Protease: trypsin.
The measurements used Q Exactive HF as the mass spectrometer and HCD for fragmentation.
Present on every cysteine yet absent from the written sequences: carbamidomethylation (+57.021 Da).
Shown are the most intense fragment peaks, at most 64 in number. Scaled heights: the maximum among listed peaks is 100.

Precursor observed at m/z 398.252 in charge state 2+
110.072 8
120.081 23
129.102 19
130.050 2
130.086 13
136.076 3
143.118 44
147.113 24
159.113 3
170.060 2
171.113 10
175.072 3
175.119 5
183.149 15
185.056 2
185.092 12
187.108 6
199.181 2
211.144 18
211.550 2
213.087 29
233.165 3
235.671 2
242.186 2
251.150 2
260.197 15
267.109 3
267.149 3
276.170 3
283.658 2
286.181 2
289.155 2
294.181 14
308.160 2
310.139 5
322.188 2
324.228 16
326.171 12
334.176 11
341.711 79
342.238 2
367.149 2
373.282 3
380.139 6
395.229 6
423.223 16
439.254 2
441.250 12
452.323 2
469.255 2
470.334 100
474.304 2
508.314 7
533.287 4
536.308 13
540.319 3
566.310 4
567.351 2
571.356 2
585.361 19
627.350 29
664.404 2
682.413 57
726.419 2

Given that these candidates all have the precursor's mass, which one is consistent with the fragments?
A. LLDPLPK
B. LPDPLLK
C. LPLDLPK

B, LPDPLLK. A count of matched b and y ions gives 4 for A, 12 for B and 7 for C.

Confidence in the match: 99%
Marked peaks:
ion	m/z
y1	147.11
y2	260.20
y3	373.28
y4	470.33
y4 2+	235.67
y5	585.36
y6	682.41
y6 2+	341.71
b2	211.14
b3	326.17
b4	423.22
b5	536.31
y1-H2O	129.10
y1-NH3	130.09
y2-H2O	242.19
y4-H2O	452.32
y5-H2O	567.35
y6-H2O	664.40
b3-H2O	308.16
a2	183.15
a4	395.23
a5	508.31
internal-PD-CO	185.09
internal-PD	213.09
internal-PDP	310.14
internal-PLL	324.23
internal-DPLL	439.25